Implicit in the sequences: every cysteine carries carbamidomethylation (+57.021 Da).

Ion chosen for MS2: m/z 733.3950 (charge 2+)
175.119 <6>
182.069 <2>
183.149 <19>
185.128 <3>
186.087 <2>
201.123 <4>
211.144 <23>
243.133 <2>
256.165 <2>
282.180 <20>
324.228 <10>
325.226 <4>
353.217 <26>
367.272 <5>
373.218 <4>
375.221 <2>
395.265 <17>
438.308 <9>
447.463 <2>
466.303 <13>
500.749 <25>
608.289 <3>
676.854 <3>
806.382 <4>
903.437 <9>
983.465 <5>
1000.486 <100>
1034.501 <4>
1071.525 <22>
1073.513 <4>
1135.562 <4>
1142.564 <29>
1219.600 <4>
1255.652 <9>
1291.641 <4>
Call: LPIAAPPMNEVSAR 0.99
Elemental formula: C64H108N18O19S | Calculated mass: 1464.7759 Da | Error: -0.3 ppm | Bond coverage: 8 of 13 | From protein: Uncharacterized protein aq_1854 (aq_1854, O67706) | Position in protein: 59-72 | Measured neutral mass: 1464.775 Da
Peak identities: y1 175.119; a2 183.149; int IA 185.128; b2 211.144; int IAA 256.165; int PIA 282.180; b3 324.228; int PIAA 353.217; a4 367.272; b4 395.265; a5 438.308; b5 466.303; y9^2 500.749; y13^2 676.854; y7 806.382; y8 903.437; y9-NH3 983.465; y9 1000.486; y10 1071.525; y11 1142.564; y12 1255.652

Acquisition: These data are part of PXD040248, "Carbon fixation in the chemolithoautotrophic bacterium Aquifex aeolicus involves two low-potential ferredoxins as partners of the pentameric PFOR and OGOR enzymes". The sample was obtained from Aquifex aeolicus. Sample details: strain: VF5; material: cells; medium: SME mineral medium with thiosulfate under H2/CO2; time: late exponential phase; extract: total protein extract (5% SDS), S-Trap digestion. enzyme=trypsin. The spectra come from Q Exactive, and fragmentation was by HCD.